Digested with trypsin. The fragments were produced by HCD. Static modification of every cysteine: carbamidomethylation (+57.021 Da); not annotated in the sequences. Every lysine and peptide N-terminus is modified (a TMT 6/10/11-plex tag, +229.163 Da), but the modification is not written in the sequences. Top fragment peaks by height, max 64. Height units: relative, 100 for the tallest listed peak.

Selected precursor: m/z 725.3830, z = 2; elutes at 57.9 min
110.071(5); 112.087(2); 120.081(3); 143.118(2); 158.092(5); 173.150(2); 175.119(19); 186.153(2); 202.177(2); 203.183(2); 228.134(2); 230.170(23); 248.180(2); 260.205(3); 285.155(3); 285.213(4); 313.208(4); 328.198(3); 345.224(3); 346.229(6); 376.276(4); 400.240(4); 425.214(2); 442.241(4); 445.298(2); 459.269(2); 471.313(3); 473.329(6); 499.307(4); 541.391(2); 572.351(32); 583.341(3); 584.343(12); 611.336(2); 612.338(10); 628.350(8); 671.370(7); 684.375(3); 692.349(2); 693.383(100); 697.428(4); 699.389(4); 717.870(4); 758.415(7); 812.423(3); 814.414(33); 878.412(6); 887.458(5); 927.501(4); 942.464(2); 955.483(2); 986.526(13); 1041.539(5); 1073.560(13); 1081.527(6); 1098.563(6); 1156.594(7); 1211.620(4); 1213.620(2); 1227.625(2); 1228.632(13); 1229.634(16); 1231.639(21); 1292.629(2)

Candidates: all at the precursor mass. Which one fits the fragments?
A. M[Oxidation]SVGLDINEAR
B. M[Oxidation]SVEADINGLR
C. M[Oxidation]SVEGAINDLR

The answer is B. Number of matched b and y ions: 4 for A, 10 for B and 6 for C.

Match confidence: very strong, 99%
Matched peaks: R-NH3 immonium at 112.087 | y1-NH3 at 158.092 | y1 at 175.119 | whole tag at 230.170 | internal ING at 285.155 | y3-NH3 at 328.198 | y3 at 345.224 | b2-CH4SO at 400.240 | y4-NH3 at 442.241 | y4 at 459.269 | b3-CH4SO at 499.307 | y5 at 572.351 | b4-CH4SO at 628.350 | b4 at 692.349 | precursor-CH4SO²⁺ at 693.383 | b5-CH4SO at 699.389 | y7 at 758.415 | b6-CH4SO at 814.414 | b6 at 878.412 | y8 at 887.458 | b7-CH4SO at 927.501 | y9 at 986.526 | b8-CH4SO at 1041.539 | y10 at 1073.560 | b9-CH4SO at 1098.563